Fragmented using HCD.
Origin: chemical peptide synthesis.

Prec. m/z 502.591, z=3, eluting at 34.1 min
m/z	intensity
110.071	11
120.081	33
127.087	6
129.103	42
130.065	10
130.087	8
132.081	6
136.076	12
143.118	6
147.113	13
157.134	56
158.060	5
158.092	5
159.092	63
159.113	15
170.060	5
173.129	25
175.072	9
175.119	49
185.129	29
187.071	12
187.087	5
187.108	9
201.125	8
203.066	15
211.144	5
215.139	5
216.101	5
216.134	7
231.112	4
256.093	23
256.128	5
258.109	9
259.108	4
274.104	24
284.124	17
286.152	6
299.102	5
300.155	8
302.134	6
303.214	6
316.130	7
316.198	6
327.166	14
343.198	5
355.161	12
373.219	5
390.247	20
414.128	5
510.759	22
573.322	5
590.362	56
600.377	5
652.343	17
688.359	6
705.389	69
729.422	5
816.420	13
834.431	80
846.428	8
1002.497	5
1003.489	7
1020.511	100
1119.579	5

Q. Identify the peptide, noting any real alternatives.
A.
* LADSVWEDSLSKR | secure, 99%

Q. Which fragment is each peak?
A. 157.134 [a2] | 158.092 [y1-17] | 159.092 [Imm-W] | 159.113 [int SV-28] | 173.129 [int SL-28] | 175.072 [int DS-28] | 175.119 [y1] | 185.129 [b2] | 187.071 [int AD] | 187.108 [int SV] | 201.125 [int SL] | 203.066 [int DS] | 216.134 [int SK] | 256.093 [int ADS-18] | 274.104 [int ADS] | 284.124 [int DSV-18] | 300.155 [b3] | 302.134 [int DSV] | 303.214 [y2] | 316.130 [int WE] | 373.219 [y3-17] | 390.247 [y3] | 510.759 [y8^2+] | 590.362 [y5] | 688.359 [y6-17] | 705.389 [y6] | 816.420 [y7-18] | 834.431 [y7] | 1002.497 [y8-18] | 1003.489 [y8-17] | 1020.511 [y8] | 1119.579 [y9]

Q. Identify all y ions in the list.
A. y1, y2, y3, y5, y6, y7, y8 and y9.

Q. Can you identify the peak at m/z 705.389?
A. The ion y6 gives the peak at m/z 705.389; it corresponds to the last 6 residues (DSLSKR), charge 1+.

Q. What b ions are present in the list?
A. b2 and b3.

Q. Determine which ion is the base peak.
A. That's y8 at m/z 1020.511, in other words the last 8 residues (WEDSLSKR), charge 1+.